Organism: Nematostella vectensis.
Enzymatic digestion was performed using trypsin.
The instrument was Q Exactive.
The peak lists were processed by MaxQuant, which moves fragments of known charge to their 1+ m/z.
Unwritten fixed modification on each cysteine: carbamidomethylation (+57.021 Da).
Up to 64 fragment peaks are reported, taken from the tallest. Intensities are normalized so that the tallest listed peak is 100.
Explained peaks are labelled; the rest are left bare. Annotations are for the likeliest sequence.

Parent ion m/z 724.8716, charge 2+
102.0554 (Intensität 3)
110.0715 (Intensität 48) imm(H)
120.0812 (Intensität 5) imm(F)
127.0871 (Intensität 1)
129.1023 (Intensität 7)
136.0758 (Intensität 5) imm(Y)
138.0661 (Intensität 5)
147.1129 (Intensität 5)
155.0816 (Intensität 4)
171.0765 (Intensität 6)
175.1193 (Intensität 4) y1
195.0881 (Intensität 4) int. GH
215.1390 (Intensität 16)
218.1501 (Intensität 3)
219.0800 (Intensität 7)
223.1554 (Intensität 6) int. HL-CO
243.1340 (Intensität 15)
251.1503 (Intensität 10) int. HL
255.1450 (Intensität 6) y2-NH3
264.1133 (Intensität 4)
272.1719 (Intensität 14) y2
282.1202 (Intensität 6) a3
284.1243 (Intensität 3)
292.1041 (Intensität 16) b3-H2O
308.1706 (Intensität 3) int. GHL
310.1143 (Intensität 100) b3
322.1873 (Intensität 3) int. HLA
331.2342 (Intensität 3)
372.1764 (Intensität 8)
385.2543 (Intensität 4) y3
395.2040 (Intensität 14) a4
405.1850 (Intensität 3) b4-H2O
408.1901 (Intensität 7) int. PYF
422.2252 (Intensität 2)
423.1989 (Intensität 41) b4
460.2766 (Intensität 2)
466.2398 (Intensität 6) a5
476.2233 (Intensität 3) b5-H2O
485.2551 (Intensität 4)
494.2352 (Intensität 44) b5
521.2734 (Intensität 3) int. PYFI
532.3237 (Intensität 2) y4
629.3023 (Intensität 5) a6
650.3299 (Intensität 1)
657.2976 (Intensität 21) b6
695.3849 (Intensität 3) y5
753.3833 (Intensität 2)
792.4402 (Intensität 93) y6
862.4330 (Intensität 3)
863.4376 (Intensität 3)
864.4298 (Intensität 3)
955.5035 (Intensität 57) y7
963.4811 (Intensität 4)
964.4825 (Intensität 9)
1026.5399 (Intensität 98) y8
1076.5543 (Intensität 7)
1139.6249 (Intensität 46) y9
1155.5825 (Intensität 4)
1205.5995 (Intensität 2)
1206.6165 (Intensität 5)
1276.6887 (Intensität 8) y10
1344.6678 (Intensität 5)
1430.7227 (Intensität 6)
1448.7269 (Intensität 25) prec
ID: DGHLAYPYFIPR (very strong)
Mods: none; Formula: C70H97N17O17; Monoisotopic mass: 1447.7248 Da; Explained intensity: 82%; Backbone bonds with an ion: 10 of 11; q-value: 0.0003; Stretches of unproven order: D1-G2